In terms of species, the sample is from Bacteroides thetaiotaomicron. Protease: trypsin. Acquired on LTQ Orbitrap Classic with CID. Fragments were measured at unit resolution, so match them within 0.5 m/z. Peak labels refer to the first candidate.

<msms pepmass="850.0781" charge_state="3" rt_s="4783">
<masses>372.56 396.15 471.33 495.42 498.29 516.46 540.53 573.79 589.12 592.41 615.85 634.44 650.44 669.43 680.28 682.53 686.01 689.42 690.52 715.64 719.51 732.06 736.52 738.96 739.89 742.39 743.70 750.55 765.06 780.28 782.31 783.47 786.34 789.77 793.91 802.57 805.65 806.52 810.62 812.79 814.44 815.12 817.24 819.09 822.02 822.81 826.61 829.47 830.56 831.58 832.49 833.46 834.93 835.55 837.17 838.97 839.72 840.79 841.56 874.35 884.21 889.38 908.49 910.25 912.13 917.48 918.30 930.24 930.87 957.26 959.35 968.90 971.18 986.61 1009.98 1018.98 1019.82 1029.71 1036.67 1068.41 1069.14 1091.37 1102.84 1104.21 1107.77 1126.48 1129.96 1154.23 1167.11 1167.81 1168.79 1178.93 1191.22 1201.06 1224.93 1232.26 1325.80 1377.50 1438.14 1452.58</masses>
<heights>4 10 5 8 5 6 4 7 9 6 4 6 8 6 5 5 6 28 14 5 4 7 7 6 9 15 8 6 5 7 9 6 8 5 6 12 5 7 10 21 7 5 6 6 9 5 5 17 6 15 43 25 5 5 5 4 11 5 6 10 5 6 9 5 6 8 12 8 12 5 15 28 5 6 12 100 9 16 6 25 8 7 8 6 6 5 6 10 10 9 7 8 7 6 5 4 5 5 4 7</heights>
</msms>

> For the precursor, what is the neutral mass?
2547.212 Da = 3 × (m/z − 1.00728).

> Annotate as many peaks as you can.
592.41: y6
689.42: y7
802.57: y8
1325.80: y12
732.06: y13 2+
917.48: y16 2+
1018.98: y18 2+
1068.41: y19 2+
1154.23: y21 2+
812.79: y23 3+
736.52: b14 2+
874.35: b16 2+
908.49: y16-H2O 2+
396.15: b5-H2O
1178.93: b23-H2O 2+
930.87: b17 2+ or y9
690.52: y7 isotope

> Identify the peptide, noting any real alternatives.
IGAGDVTTDQQHTM[Oxidation]FQLPFGAAAR (confidence 0.99)

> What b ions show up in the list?
b14 and b16.

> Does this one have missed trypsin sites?
Missed sites: 0.